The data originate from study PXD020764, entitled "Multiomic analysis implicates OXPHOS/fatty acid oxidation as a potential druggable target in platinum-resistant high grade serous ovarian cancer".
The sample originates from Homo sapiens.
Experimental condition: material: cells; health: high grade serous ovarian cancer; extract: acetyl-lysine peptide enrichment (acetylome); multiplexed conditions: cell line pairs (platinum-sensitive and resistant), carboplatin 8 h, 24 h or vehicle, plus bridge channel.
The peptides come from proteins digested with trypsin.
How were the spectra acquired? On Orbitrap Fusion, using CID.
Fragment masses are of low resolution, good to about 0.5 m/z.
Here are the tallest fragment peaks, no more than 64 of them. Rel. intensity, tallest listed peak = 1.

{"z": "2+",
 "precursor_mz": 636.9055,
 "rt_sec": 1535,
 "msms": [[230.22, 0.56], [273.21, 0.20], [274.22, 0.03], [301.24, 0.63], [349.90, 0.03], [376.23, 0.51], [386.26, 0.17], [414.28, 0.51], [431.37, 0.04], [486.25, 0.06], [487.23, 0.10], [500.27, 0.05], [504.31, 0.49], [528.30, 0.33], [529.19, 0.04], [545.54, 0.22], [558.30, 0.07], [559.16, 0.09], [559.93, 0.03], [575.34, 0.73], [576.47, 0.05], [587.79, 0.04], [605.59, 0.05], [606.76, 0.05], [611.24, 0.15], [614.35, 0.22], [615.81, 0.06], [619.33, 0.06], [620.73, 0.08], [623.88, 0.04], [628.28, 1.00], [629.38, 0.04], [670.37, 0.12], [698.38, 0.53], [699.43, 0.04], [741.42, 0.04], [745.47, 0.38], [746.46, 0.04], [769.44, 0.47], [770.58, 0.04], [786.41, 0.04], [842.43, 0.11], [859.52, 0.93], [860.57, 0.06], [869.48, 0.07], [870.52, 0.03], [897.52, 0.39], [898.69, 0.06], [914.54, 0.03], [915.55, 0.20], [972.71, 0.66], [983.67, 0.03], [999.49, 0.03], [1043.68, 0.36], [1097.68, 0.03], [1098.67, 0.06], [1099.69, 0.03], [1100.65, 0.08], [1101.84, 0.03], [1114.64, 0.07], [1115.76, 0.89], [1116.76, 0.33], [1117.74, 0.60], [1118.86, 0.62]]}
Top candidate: (tmt)-AINK(ac)AQK(tmt) (confident, 99%)
Calculated monoisotopic mass: 1271.7967 Da; Mass error: -0.2 ppm; Backbone bonds with an ion: 6 of 6; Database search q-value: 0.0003; Protein match: Histone H2B type 1-M (H2BC14, Q99879); Position in protein: 18-24; Organism: Homo sapiens; Measured neutral mass: 1271.796 Da; Residues the ladder does not order: none
Fragment ions:
a1: 273.21
b1: 301.24
y1: 376.23
a2: 386.26
b2: 414.28
y2-NH3 or y6(2+): 487.23
a3: 500.27
y2: 504.31
b3: 528.30
b3 M+1: 529.19
y3-NH3: 558.30
y3: 575.34
y3 M+1: 576.47
a4: 670.37
b4: 698.38
b4 M+1: 699.43
y4: 745.47
y4 M+1: 746.46
b5: 769.44
b5 M+1: 770.58
y5-NH3: 842.43
y5: 859.52
y5 M+1: 860.57
a6: 869.48
b6: 897.52
b6 M+1: 898.69
y6: 972.71